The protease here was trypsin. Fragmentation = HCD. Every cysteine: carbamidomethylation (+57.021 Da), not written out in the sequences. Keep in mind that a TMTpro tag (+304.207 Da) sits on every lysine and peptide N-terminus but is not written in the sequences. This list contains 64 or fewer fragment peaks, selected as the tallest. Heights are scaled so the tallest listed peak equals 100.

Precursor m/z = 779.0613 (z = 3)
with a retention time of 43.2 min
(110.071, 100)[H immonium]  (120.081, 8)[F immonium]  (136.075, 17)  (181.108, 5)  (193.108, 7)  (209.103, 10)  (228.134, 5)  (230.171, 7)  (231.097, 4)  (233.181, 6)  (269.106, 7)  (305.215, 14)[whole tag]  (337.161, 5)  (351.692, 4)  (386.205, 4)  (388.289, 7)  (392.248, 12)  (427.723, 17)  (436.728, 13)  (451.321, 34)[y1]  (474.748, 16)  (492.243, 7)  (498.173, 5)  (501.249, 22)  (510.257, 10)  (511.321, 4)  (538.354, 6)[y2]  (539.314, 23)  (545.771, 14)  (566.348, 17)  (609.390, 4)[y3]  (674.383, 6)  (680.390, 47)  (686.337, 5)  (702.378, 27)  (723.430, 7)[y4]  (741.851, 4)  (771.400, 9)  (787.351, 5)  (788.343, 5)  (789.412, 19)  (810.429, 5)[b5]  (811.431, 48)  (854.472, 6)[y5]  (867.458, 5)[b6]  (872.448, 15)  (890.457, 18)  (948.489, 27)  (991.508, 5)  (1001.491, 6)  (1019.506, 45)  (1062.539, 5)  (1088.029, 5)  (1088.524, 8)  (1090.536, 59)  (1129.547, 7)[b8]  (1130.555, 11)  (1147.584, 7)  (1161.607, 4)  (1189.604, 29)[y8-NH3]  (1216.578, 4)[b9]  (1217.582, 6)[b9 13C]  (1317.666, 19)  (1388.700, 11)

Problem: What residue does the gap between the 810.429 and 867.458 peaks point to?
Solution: The observed gap, 57.029, agrees with the residue mass of glycine (G), 57.021.

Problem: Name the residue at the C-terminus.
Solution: Lysine, K.

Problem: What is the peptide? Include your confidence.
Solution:
  AETFGGFDSHQMNASK	99%